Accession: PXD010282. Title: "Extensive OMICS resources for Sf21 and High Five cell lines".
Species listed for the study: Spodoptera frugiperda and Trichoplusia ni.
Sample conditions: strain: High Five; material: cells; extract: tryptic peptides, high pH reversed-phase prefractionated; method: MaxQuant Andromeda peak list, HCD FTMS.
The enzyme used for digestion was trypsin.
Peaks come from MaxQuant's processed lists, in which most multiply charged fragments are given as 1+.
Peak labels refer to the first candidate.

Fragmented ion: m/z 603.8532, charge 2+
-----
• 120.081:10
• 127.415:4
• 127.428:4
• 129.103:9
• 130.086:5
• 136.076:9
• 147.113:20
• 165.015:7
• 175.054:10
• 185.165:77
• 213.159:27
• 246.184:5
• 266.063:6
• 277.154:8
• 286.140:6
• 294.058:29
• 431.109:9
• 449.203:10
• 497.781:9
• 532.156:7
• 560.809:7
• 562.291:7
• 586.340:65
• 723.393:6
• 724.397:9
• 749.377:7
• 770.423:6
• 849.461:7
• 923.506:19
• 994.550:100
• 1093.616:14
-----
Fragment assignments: y1 147.113, y2 246.184, y5 586.340, y6 723.393, y8 923.506, y9 994.550, y9²⁺ 497.781, y10 1093.616, b2 213.159, y1-H2O 129.103, y1-NH3 130.086, a2 185.165
Suggested sequence: LVASLHPGWVK, very strong
Formula: C58H91N15O13; Theoretical neutral mass: 1205.6921 Da; Precursor mass error: -0.2 ppm; Explained intensity: 69%; Backbone bonds with an ion: 7 of 10; Protein's organism: Trichoplusia ni; Measured neutral mass: 1205.692 Da; Cleavage: one end was not made by the enzyme